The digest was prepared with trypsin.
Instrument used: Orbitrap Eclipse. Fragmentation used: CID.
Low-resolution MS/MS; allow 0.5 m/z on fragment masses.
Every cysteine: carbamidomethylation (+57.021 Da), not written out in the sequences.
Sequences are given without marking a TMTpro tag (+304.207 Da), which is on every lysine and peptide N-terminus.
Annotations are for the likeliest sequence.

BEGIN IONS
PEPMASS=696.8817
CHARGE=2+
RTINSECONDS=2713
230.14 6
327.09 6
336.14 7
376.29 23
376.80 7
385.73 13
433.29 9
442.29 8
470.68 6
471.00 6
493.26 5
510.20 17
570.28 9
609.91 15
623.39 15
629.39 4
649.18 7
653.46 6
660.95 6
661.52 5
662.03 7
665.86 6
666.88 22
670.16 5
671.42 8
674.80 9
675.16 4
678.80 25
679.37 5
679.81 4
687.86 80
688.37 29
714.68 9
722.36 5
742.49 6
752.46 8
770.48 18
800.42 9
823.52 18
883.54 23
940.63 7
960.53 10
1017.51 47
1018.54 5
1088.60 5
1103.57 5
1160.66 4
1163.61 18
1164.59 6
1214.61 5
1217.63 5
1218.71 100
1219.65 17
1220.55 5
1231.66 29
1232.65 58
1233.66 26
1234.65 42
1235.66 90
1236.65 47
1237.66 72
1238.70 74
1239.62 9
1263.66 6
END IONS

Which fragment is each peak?
376.29 → b1
385.73 → b5 2+
433.29 → b2
493.26 → y4-NH3
510.20 → y4
570.28 → b3
609.91 → b9 2+
623.39 → y5
653.46 → b4-H2O
671.42 → b4
687.86 → precursor-H2O 2+
722.36 → y6
742.49 → a5
752.46 → b5-H2O
770.48 → b5
823.52 → y7
883.54 → b6
940.63 → b7
960.53 → y8
1017.51 → y9
1018.54 → y9 13C
1103.57 → b8
1218.71 → b9
1219.65 → b9 13C

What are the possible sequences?
1. AGHTVIGYDR	0.99

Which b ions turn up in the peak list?
b1, b2, b3, b4, b5, b6, b7, b8 and b9.